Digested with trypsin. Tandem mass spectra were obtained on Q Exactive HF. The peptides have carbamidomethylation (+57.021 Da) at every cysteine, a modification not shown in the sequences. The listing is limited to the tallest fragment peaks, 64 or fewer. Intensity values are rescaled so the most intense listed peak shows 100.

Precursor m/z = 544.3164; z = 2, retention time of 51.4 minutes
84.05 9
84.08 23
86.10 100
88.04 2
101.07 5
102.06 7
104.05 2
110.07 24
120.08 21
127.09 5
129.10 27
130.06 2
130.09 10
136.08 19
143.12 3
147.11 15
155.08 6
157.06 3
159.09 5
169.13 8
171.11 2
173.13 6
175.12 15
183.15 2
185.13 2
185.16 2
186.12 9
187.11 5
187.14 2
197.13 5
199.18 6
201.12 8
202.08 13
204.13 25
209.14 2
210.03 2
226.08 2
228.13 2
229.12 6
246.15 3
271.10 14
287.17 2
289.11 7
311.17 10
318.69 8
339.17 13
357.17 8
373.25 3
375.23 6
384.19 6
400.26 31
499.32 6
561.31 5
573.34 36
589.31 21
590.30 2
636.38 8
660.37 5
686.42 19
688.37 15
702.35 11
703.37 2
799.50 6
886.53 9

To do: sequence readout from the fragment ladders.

The neutral mass calculated from the precursor m/z 544.3164 and charge 2+ is 1086.618 Da.

y ions in order from the C-terminus, measured from water plus a proton (19.018):
y1 147.11: +128.09 = K
y2 204.13: +57.02 = G
y4 400.26: +196.13 = possibly P + V
y5 499.32: +99.06 = V
y6 636.38: +137.06 = H
Going from the last y ion to the whole peptide (MH+): 451.25 = a stretch of undetermined residues

b series read N-terminus first; origin at a proton (1.007):
b ion 226.08: +225.07 = a stretch of undetermined residues
b ion 339.17: +113.09 = L/I
b ion 589.31: +250.14 = possibly H + L/I
b ion 688.37: +99.06 = V

Between the cleavages of b 339.17 and y 636.38, by the precursor mass: 113.08 = L/I

What the steps support is (225.07 Da)LLHV(196.13 Da)GK; they leave the rest open. Any L could be I.

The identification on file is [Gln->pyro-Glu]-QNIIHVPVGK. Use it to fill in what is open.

Gap 225.07 -> [Gln->pyro-Glu]-QN (225.075)
Gap 196.13 -> PV (196.121)
The whole peptide comes to 1086.619 Da, against 1086.618 measured.

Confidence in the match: 0.99
Explained peaks: 86.10 is imm. L/I | 400.26 is y4 | 129.10 is y1-H2O | 204.13 is y2 | 110.07 is imm. H | 84.08 is imm. K-NH3 | 589.31 is b5 | 688.37 is b6 | 147.11 is y1 | 339.17 is b3 | 130.09 is y1-NH3 | 311.17 is a3 | 186.12 is y2-H2O | 84.05 is a1 | 169.13 is VP-CO internal | 636.38 is y6 | 318.69 is y6 2+ | 375.23 is y7 2+ | 499.32 is y5 | 561.31 is a5 | 197.13 is VP internal | 101.07 is imm. Q | 187.11 is y2-NH3 | 228.13 is NI internal | 226.08 is b2